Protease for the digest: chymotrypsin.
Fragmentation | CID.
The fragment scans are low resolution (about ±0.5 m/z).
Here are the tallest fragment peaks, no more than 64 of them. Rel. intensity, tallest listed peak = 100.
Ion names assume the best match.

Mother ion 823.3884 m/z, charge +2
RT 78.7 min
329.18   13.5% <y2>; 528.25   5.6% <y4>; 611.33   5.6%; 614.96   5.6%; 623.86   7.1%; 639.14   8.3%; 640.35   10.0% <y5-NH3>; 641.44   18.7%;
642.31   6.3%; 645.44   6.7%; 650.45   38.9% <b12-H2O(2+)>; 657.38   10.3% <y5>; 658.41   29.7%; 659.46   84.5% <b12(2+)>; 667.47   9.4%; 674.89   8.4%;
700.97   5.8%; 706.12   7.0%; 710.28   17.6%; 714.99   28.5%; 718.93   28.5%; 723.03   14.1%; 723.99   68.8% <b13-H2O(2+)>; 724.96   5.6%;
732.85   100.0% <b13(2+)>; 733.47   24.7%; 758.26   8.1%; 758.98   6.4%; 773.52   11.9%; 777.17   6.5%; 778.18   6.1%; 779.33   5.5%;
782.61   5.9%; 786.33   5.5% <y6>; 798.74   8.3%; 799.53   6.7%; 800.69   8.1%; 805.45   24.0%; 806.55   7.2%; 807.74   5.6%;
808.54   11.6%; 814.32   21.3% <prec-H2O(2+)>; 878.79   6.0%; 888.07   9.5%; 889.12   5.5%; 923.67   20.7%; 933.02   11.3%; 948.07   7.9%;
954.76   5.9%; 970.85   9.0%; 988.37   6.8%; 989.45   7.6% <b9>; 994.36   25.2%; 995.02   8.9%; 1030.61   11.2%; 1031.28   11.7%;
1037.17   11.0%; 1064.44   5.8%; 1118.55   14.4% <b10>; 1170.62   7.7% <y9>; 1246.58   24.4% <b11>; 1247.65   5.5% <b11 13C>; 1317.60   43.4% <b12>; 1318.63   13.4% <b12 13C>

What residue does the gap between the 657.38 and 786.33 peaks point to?
Observed difference: 128.95. Matching residue: glutamate (E). Residue mass: 129.04.

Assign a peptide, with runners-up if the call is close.
STISSLDREEQAFY
Estimated probability: 98%

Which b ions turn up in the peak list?
b9, b10, b11, b12 and b13.

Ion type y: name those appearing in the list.
y2, y4, y5, y6 and y9.

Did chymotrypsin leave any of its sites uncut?
Missed after L6 and F13; count 2.